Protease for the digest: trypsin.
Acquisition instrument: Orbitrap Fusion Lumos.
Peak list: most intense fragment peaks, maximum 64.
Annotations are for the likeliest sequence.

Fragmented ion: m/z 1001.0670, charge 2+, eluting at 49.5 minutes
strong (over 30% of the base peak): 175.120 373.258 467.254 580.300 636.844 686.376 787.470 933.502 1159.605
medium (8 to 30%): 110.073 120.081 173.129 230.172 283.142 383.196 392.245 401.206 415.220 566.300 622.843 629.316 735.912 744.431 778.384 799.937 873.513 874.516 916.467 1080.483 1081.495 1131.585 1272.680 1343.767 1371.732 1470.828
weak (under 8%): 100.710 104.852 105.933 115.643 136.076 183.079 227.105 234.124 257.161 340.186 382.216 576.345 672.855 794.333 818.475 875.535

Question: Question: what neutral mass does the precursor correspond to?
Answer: (m/z − 1.00728) × 2 = 2000.119 Da.

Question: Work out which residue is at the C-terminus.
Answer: The residue is leucine or isoleucine (L/I).

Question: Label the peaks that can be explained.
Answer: 933.502 = b5, 686.376 = b9++, 580.300 = b7++, 636.844 = b8++, 1159.605 = b7, 735.912 = b10++, 1371.732 = b9, 1272.680 = b8, 916.467 = b5-NH3, 799.937 = b11++, 1470.828 = b10, 227.105 = internal PE, 818.475 = b4, 576.345 = b2, 340.186 = internal PEI

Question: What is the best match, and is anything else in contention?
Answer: [+304.2071]-RDIEDPEIVVQATVL - firm

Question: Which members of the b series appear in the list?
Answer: b2, b4, b5, b7, b8, b9, b10 and b11.

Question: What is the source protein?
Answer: Pyridoxal kinase (Pdxk, Q8K183), residues 298 to 312.

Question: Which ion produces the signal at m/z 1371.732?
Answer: The signal at m/z 1371.732 corresponds to b9, namely the first 9 residues (RDIEDPEIV), charge 1+.